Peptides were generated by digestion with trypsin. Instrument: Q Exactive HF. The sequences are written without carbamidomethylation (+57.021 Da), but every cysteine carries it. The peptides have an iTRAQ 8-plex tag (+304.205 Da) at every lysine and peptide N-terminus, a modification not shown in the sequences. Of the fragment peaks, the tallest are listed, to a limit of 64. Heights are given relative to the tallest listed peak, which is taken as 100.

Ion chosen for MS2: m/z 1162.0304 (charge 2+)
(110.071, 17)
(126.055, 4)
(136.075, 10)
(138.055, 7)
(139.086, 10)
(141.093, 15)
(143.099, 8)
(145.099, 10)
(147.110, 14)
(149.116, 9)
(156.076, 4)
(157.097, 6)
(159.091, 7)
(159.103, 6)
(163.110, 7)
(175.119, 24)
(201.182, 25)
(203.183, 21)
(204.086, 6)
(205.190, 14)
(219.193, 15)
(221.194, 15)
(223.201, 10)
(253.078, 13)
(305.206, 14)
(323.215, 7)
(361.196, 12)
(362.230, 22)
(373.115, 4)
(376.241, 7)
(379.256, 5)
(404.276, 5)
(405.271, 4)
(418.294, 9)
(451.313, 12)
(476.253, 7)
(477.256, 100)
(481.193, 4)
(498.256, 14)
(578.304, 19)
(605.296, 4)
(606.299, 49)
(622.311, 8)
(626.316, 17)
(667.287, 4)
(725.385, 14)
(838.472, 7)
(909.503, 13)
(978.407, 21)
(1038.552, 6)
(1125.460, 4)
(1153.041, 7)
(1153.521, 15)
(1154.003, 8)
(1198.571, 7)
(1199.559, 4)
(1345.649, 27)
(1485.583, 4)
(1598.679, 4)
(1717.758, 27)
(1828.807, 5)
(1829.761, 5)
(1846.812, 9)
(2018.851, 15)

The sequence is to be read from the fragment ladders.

Taking the precursor at m/z 1162.0304 with its charge of 2+, we get a neutral mass of 2322.046 Da.

y ladder as read from the C-terminus, with water plus a proton (19.018) as the base:
y1 175.119: +156.101 = R
y2 361.196: +186.077 = W
y3 498.256: +137.060 = H
y4 626.316: +128.060 = Q
y5 725.385: +99.069 = V
y6 838.472: +113.087 = L/I
y7 909.503: +71.031 = A
y8 1038.552: +129.049 = E
y9 1198.571: +160.019 = C(+57.02)
y10 1345.649: +147.078 = F
y(n) 1717.758: +372.109 = a gap of unknown composition
y(n) 1846.812: +129.054 = E
MH+ - last y ion: 476.24 = a gap, perhaps D + G, after taking off the terminal +304.21

b ladder (N-terminus first), start = proton (1.007):
b1 362.230: +361.223 = G with the terminal +304.21
b2 477.256: +115.026 = D
b3 606.299: +129.043 = E
b(n) 978.407: +372.108 = a gap of unknown composition
b(n) 1125.460: +147.053 = F
b(n) 1485.583: +360.123 = a gap of unknown composition
b(n) 1598.679: +113.096 = L/I

These singly charged ions give only part of the sequence: GDE[gap 372.108]FCEALVQHWR. I and L are not distinguished.

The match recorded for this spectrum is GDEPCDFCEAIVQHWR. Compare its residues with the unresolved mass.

PC[Carbamidomethyl]D weighs 372.110, for the gap of 372.108.
The whole peptide comes to 2322.046 Da, against 2322.046 measured.

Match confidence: very strong, 99%
Interpreted peaks:
  110.071 immonium H
  159.091 immonium W
  175.119 y1
  361.196 y2
  362.230 b1
  373.115 PCD internal
  477.256 b2
  498.256 y3
  578.304 a3
  606.299 b3
  626.316 y4
  725.385 y5
  838.472 y6
  909.503 y7
  978.407 b6
  1038.552 y8
  1125.460 b7
  1153.041 precursor-H2O(2+)
  1153.521 precursor-NH3(2+)
  1198.571 y9
  1345.649 y10
  1485.583 b10
  1598.679 b11
  1717.758 y13
  1828.807 y14-H2O
  1829.761 y14-NH3
  1846.812 y14